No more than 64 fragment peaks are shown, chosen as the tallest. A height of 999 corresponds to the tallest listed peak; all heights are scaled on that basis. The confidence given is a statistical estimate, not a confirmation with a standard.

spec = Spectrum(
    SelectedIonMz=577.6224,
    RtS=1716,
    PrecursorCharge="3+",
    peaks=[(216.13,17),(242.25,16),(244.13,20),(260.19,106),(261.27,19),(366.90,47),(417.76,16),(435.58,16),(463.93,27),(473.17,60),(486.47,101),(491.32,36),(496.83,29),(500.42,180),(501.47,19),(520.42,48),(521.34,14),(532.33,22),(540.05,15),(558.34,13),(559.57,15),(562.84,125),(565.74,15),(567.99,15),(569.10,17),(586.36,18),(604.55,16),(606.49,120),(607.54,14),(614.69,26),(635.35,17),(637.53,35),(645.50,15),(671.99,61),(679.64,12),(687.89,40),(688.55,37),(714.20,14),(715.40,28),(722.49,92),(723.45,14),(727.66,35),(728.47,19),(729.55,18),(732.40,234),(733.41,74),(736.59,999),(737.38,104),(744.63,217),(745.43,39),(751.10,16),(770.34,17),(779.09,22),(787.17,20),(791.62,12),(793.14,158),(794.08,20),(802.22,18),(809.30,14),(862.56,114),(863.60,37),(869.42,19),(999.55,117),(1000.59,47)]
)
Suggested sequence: [Carbamidomethyl]-GELTRTFHPDMEIK (prob. 0.80); alternatively GE[Carbamidomethyl]LTRTFHPDMEIK (prob. 0.10)
Source protein: Large ribosomal subunit protein uL6 (rplF, P46898)
Position in protein: 32-45
Observed mass: 1729.845 Da
Labelled peaks (first sequence): 260.19 = y2+ | 520.42 = y4+ | 732.40 = y6+ | 366.90 = y6++ | 637.53 = y10++ | 687.89 = y11++ | 744.63 = y12++ | 496.83 = y12+++ | 244.13 = b2+ | 862.56 = b7+ | 999.55 = b8+ | 500.42 = b8++ | 606.49 = b10++ | 671.99 = b11++ | 736.59 = b12++ | 793.14 = b13++ | 521.34 = y4+ iso1 | 733.41 = y6+ iso1 | 863.60 = b7+ iso1 | 1000.59 = b8+ iso1

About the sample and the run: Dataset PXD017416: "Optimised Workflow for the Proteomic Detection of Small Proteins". Biological source: Bacillus subtilis subsp. subtilis str. 168. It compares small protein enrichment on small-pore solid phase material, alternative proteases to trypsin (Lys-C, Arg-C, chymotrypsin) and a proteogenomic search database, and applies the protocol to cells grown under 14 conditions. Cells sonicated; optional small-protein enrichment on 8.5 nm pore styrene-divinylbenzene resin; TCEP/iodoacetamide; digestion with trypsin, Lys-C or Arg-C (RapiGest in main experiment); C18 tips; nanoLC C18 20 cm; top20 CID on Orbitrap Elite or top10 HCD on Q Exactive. The digesting enzyme was trypsin. Ion dissociation was performed by CID. Low-resolution MS/MS; allow 0.5 m/z on fragment masses.